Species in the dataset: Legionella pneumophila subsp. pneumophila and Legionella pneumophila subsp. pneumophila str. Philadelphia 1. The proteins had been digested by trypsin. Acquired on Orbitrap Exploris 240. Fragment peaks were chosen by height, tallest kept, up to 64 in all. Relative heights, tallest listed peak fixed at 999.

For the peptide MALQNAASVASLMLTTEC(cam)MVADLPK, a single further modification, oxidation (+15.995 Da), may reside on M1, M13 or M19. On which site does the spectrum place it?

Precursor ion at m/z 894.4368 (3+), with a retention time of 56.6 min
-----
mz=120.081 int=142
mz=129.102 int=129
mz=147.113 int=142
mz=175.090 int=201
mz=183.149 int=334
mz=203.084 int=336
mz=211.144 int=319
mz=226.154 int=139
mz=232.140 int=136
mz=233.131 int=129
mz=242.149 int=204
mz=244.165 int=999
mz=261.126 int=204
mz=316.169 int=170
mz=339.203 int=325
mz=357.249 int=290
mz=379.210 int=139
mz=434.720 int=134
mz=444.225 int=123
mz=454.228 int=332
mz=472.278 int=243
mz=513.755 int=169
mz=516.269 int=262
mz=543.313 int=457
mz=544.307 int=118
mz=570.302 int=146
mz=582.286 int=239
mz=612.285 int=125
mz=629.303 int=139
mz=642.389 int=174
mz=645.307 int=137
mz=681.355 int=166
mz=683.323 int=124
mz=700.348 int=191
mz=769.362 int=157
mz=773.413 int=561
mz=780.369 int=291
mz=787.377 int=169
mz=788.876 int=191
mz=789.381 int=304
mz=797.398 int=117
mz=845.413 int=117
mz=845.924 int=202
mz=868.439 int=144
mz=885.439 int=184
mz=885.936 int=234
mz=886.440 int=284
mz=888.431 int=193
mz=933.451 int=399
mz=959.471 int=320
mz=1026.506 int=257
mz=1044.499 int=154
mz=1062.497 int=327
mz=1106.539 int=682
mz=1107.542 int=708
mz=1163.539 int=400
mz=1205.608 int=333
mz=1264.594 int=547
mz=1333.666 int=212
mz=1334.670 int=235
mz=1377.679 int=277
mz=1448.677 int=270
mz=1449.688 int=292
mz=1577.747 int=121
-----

Placement on M13 fits y7 at 773.413, y10 at 1163.539 and y11 at 1264.594; placement on M19 does not. b2 at 203.084, b7 at 700.348 and b9 at 886.440 can be explained by M13 but not by M1. The peptide is MALQNAASVASLM(ox)LTTEC(cam)MVADLPK, with the modification on M13.

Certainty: 0.99
Assignments:
147.113: y1
244.165: y2
357.249: y3
472.278: y4
543.313: y5
642.389: y6
773.413: y7
933.451: y8
1062.497: y9
1163.539: y10
582.286: y10 2+
1264.594: y11
1377.679: y12
789.381: y22 3+
203.084: b2
316.169: b3
444.225: b4
629.303: b6
700.348: b7
787.377: b8
886.440: b9
1044.499: b11
129.102: y1-H2O
226.154: y2-H2O
612.285: b6-NH3
683.323: b7-NH3
769.362: b8-H2O
868.439: b9-H2O
1026.506: b11-H2O
175.090: a2
888.431: p-H2O 3+
183.149: LP-CO internal
211.144: LP internal
233.131: LM(ox)-CO internal
242.149: LQ internal
261.126: LM(ox) internal